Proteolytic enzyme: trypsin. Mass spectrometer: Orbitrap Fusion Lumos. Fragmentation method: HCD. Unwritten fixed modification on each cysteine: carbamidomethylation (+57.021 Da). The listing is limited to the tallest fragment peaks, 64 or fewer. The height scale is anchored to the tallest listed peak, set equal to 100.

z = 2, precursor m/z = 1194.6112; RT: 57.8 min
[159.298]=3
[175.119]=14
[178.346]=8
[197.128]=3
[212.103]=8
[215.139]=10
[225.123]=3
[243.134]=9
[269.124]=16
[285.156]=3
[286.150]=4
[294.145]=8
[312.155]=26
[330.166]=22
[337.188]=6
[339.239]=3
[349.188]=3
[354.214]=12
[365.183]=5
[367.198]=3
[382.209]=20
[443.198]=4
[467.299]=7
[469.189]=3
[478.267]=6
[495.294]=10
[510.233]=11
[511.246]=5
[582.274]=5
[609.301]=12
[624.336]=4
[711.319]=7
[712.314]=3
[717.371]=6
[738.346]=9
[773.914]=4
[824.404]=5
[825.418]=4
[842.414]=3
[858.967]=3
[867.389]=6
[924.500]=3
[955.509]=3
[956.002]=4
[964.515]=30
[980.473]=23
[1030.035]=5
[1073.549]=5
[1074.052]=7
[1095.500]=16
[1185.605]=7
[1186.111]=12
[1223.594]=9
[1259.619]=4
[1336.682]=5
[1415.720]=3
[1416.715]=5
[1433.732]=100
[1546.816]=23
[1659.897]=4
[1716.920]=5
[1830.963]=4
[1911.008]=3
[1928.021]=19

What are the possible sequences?
EISMPNGLLPLKDIEEVGYDR
Probability: 99%

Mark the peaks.
y1: 175.119
y4: 510.233
y5: 609.301
y6: 738.346
y7: 867.389
y8: 980.473
y9: 1095.500
y10: 1223.594
y11: 1336.682
y12: 1433.732
y12++: 717.371
y13: 1546.816
y13++: 773.914
y14: 1659.897
y15: 1716.920
y15++: 858.967
y16: 1830.963
y17: 1928.021
y17++: 964.515
y18++: 1030.035
y19++: 1073.549
b2: 243.134
b3: 330.166
b8: 842.414
y12-H2O: 1415.720
y12-NH3: 1416.715
y17-NH3: 1911.008
y17-NH3++: 956.002
b2-H2O: 225.123
b3-H2O: 312.155
b4-H2O: 443.198
b7-H2O: 711.319
b8-H2O: 824.404
a2: 215.139
prec-H2O++: 1185.605
prec-NH3++: 1186.111
internal PN: 212.103
internal PNG: 269.124
internal NGL: 285.156
internal PLK: 339.239
internal PNGL: 382.209
internal PNGLL: 495.294
y19++ isotope: 1074.052

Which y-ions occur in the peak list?
y1, y4, y5, y6, y7, y8, y9, y10, y11, y12, y13, y14, y15, y16, y17, y18 and y19.

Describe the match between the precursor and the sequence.
The m/z should be 1194.6094 in theory, so the error is +1.5 ppm.

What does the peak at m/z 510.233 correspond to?
The identity of the m/z 510.233 peak is y4: the last 4 residues (GYDR), charge 1+.

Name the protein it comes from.
(thale cress) hypothetical protein (AT9943_LOCUS759, A0A5S9TFP6), residues 31 to 51 (not unique: other genes encoding it, 2).